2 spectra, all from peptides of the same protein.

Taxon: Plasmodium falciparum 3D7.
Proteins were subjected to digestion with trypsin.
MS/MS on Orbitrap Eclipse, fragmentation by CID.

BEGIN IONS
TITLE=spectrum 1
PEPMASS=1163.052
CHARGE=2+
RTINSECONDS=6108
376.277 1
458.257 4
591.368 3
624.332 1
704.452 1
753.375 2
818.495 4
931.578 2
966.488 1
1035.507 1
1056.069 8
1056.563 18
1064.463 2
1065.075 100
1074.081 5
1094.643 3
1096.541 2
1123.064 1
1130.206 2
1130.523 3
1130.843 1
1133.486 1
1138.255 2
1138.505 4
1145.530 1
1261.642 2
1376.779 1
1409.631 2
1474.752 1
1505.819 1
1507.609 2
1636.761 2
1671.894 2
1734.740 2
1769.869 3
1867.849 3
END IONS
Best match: [+229.1629]-NNPS[+79.9663]ENVS[+79.9663]YINISQK[+229.1629], very strong, 99%
Annotation:
- y1+, 376.277
- b2+, 458.257
- y3+, 591.368
- b4-H3PO4+, 624.332
- y4+, 704.452
- b5-H3PO4+, 753.375
- y5+, 818.495
- y6+, 931.578
- b7-H3PO4+, 966.488
- b7+, 1064.463
- y7+, 1094.643
- b8-H3PO4+, 1133.486
- y8+, 1261.642
- y10-H3PO4+, 1376.779
- b10-H3PO4+, 1409.631
- y10+, 1474.752
- y11-H3PO4+, 1505.819
- b10+, 1507.609
- b12-H3PO4+, 1636.761
- b12+, 1734.740
- y13-H3PO4+, 1769.869
- y13+, 1867.849

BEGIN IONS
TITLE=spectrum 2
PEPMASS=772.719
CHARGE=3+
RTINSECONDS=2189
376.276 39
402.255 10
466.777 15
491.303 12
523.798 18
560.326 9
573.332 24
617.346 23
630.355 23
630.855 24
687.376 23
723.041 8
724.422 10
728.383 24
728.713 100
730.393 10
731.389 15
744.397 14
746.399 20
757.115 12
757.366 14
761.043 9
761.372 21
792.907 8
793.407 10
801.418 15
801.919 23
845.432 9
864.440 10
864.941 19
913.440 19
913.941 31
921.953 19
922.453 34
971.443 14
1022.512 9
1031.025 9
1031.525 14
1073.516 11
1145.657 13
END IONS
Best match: [+229.1629]-K[+229.1629]SEENVNNNNGS[+79.9663]DK[+229.1629], very strong, 99%
Annotation:
- y1+, 376.276
- b3++, 402.255
- b4++, 466.777
- y2+, 491.303
- b5++, 523.798
- y3-H3PO4+, 560.326
- b6++, 573.332
- y4-H3PO4+, 617.346
- b7++, 630.355
- b7++ isotope, 630.855
- b8++, 687.376
- y5-H3PO4+, 731.389
- b9++, 744.397
- b10-NH3++, 792.907
- b10-NH3++ isotope, 793.407
- b10++, 801.418
- b10++ isotope, 801.919
- y6-H3PO4+, 845.432
- b12-H3PO4++, 864.440
- b12-H3PO4++ isotope, 864.941
- b13-H3PO4++, 921.953
- b13-H3PO4++ isotope, 922.453
- y8-H3PO4+, 1073.516
- b6+, 1145.657

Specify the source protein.
Uncharacterized protein (PF3D7_1464500, Q8IKJ2).